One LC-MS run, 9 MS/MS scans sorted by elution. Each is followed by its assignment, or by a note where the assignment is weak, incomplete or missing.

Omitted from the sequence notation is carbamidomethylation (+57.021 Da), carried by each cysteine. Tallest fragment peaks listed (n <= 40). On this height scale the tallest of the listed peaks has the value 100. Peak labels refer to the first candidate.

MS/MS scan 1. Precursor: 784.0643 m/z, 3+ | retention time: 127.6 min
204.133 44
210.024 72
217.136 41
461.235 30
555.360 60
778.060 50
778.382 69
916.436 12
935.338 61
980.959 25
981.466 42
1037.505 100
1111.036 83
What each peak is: {"204.13": "y2 +GK", "461.24": "y4 +QE", "916.44": "y16++", "980.96": "y17++ +E", "1037.51": "y18++ +I", "1111.04": "y19++ +F", "778.06": "precursor-NH3+++", "981.47": "y17++ 13C"}
Top candidate: KFIESLFESEDKNAHIQEGK as its M+1 isotope
Estimated probability: 90%

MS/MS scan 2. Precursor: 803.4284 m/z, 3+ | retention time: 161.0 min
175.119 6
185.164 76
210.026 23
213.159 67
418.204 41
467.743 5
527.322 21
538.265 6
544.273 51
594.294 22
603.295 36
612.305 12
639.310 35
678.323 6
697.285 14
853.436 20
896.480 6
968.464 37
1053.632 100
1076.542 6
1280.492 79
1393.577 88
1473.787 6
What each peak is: {"1053.63": "y10", "527.32": "y10++", "1473.79": "y14", "544.27": "b5", "418.20": "b8++ +PGH", "467.74": "b9++ +V", "612.31": "b12++ +STT", "603.30": "b12-H2O++"}
Top candidate: KQATDPGHVSTTMPGNIVDVLVK as its M+1 isotope
Estimated probability: 45%
Could also be: KQASEPGHISTSMPGNIVDVLVK as its M+1 isotope 10%
Different peptides fit this precursor.

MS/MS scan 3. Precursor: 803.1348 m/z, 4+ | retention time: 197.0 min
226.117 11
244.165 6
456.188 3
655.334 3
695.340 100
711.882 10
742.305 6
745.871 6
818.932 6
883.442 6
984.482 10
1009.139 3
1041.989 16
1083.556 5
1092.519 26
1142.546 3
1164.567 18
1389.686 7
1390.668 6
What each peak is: {"655.33": "y10++", "711.88": "y11++ +I", "818.93": "y13++ +DV", "883.44": "y14++ +E", "984.48": "y16++ +SD", "1041.99": "y17++ +D", "1092.52": "y18++ +T", "456.19": "internal PGWD"}
Top candidate: ALPGWDASQVTDSDEDVIIAHNWDELRR as its M+1 isotope
Estimated probability: 75%
Could also be: ALPGWDASQ[+0.9840]VTDSDEDVIIAHNWDELRR 15%
Deamidation and a 13C precursor both add about 1 Da.

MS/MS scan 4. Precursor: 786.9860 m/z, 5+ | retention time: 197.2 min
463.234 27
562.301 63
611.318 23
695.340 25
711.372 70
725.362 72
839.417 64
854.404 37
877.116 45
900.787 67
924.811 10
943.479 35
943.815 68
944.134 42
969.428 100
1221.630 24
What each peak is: {"463.23": "y4", "562.30": "y5 +V", "725.36": "y6 +Y", "854.40": "y7 +E", "969.43": "y8 +D", "711.37": "b13++", "839.42": "b23+++", "877.12": "b24+++ +L", "900.79": "b25+++ +A", "943.48": "b27+++ +AG", "943.82": "b27+++ 13C"}
Top candidate: LADVDGLKIFPHDPGTLPNREDDLAAGMDEYVNMAK as its M+3 isotope
Estimated probability: 85%

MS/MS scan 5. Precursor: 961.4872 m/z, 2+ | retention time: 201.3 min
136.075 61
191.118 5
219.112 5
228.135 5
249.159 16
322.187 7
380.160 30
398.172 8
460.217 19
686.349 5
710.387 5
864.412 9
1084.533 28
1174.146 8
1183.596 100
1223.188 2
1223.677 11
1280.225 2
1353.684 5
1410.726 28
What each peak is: {"686.35": "y6", "1183.60": "y11", "1410.73": "y14 +GGL", "398.17": "b3 +FSY", "380.16": "b3-H2O", "228.14": "internal LGG", "136.08": "imm. Y"}
Top candidate: FSYLGGLPTAEVYAAAYK as its M+1 isotope
Estimated probability: 90%

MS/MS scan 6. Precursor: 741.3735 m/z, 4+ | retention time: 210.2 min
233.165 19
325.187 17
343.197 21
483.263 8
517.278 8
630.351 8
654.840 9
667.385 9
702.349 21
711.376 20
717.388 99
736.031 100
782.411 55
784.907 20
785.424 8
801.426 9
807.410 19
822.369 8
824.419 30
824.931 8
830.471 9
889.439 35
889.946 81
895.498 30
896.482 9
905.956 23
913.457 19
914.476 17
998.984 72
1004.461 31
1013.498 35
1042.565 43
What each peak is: {"702.35": "y6", "711.38": "y13++", "784.91": "y14++ +F", "913.46": "y16++ +EQ", "822.37": "b8", "896.48": "y8-H2O", "517.28": "y9-H2O++", "889.44": "b17-NH3++", "889.95": "b17-NH3++ 13C"}
Top candidate: NHPSIGDTLSLEQFLAADHLVVNQEGR as its M+2 isotope
Estimated probability: 75%
Could also be: N[+0.9840]HPSIGDTLSLEQFLAADHLVVNQEGR as its M+1 isotope 10%
Deamidation and a 13C precursor both add about 1 Da.

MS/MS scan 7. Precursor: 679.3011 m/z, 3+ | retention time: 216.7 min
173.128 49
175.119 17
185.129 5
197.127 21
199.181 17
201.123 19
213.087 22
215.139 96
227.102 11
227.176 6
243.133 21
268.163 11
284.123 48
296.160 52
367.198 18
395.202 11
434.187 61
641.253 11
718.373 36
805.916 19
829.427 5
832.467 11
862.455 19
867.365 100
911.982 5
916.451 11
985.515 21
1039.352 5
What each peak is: {"175.12": "y1 +R", "395.20": "y3 +GY", "867.37": "y7", "434.19": "y7++", "227.18": "b2 +LL", "199.18": "a2"}
Top candidate: LLM[+15.9949]VFTDAEMPEMDGYR as its M+2 isotope
Estimated probability: 30%
Could also be: LLMVFTDAEM[+15.9949]PEMDGYR as its M+2 isotope 25%
The peaks do not settle the modification site.

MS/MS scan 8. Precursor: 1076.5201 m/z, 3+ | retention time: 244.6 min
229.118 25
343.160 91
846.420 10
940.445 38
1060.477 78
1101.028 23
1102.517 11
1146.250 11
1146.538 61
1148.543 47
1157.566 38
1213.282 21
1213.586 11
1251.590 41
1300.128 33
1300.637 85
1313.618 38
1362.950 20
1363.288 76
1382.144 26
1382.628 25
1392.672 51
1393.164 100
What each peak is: {"846.42": "y7", "1101.03": "y19++", "1157.57": "y20++ +I", "1300.13": "y23++ +GEV", "1393.16": "y25++ +GE", "229.12": "b2 +DI", "343.16": "b3 +N", "1300.64": "y23++ 13C"}
Top candidate: DINVGEGEVINFDVGVTDQIEHGPFPWSR as its M+1 isotope
Estimated probability: 90%

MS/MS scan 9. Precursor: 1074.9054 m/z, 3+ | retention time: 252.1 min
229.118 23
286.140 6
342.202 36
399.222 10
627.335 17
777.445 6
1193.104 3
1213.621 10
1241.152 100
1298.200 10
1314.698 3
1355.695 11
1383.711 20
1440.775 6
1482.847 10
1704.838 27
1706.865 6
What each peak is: {"1213.62": "y10", "1355.70": "y12 +AA", "1704.84": "y15 +PHD", "1241.15": "y22++", "1383.71": "y25++ +GDL", "229.12": "b2 +EV", "342.20": "b3 +L", "627.34": "b6 +IGD", "286.14": "internal IGD", "399.22": "internal LIGD"}
Top candidate: EVLIGDLPPELLNLPHDAAPVTNWEQALR as its M+2 isotope
Estimated probability: 90%

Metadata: The sample analysed here came from Pseudomonas putida KT2440. Sample conditions: strain: PaW85 (KT2440 isogenic); material: whole cells; genotype: wild type; medium: M9 glucose + casamino acids; time: mid-log phase. Proteins were digested with trypsin. For these measurements the instrument was LTQ Orbitrap XL.